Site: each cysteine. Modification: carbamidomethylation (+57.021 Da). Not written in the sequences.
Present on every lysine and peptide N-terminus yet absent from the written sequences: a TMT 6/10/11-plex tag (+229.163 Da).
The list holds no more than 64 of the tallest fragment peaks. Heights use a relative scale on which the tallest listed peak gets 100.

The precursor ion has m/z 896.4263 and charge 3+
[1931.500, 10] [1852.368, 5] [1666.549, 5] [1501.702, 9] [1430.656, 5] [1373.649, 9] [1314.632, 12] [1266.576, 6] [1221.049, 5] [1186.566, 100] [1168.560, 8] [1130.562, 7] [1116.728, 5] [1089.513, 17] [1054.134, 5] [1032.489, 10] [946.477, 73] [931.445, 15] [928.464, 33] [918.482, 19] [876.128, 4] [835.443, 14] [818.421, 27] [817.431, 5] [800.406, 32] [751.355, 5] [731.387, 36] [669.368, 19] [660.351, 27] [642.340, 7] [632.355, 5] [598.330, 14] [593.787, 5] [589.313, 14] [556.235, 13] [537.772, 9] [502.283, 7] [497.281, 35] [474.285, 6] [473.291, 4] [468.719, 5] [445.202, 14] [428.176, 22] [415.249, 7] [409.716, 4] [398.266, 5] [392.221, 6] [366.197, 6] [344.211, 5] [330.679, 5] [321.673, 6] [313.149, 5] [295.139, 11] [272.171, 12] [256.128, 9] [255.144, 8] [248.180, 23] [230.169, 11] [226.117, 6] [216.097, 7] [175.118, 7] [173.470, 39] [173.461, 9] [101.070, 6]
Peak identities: 175.118 y1 +R; 272.171 y2 +P; 497.281 y4 +PQ; 598.330 y5 +T; 669.368 y6 +A; 800.406 y7 +M; 931.445 y8 +M; 1032.489 y9 +T; 1089.513 y10 +G; 1186.566 y11 +P; 593.787 y11²⁺; 1314.632 y12 +Q; 344.211 b1 +N; 415.249 b2 +A; 502.283 b3 +S; 589.313 b4 +S; 660.351 b5 +A; 731.387 b6 +A; 818.421 b7 +S; 946.477 b8 +Q; 1130.562 b10 +PS; 1373.649 b12 +QD; 1501.702 b13 +Q; 255.144 y2-NH3; 1168.560 y11-H2O; 642.340 b5-H2O; 928.464 b8-H2O; 474.285 a3; 632.355 a5; 918.482 a8; 216.097 int. SQ; 226.117 int. QP; 256.128 int. PGT; 295.139 int. SQP-H2O; 313.149 int. SQP; 428.176 int. PSQD; 556.235 int. PSQDQ; 101.070 Imm-Q; 230.169 cleaved tag
Sequences that fit:
  NASSAASQPSQDQPGTMMATPQPR (confidence 99%)
Modified residues: only the fixed ones; Chemical formula: C106[13C]4H180N33[15N]O40S2; Error: -2.7 ppm; Explained intensity: 76%; Backbone bonds with an ion: 20 of 23; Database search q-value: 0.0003; Observed mass: 2686.257 Da; Residues whose order the peaks leave open: P9-S10, Q11-D12, P21-Q22

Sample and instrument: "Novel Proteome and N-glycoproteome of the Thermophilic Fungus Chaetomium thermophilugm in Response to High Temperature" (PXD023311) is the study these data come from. Sample organism: Thermochaetoides thermophila. The sample: strain: CGMCC 3.17990; material: mycelium; medium: CCM medium; time: 3 days growth; temperature: 30, 50 and 55 °C mixed in one TMT set; fraction: 17. Peptides were produced with trypsin as the protease. Acquired on Q Exactive Plus with HCD.